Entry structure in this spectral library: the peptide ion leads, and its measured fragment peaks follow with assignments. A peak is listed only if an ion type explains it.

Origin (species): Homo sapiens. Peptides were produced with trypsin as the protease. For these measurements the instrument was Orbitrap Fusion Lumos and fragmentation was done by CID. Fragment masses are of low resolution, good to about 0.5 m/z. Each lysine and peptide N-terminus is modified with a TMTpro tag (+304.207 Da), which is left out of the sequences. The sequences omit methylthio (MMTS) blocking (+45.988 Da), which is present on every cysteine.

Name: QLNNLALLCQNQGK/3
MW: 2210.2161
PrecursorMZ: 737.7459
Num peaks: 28
451.3 26 y1
452.3 10 y1 isotope
479.7 41 b6++
508.4 100 y2
509.3 15 y2 isotope
536.5 62 b7++
570.7 9 y7++
593.0 68 b8++
627.5 8 y8++
636.4 23 y3
637.6 11 y3 isotope
663.2 9 y9++
667.6 27 b9++
719.7 7 y10++
750.4 26 y4
751.3 10 y4 isotope
788.8 34 b11++
852.7 94 b12++
878.5 7 y5
881.2 27 b13++
958.6 18 b6
959.6 11 b6 isotope
1010.5 14 y6-NH3
1027.5 26 y6
1071.6 17 b7
1072.6 14 b7 isotope
1184.7 25 b8
1333.7 11 b9
Reliability: 99%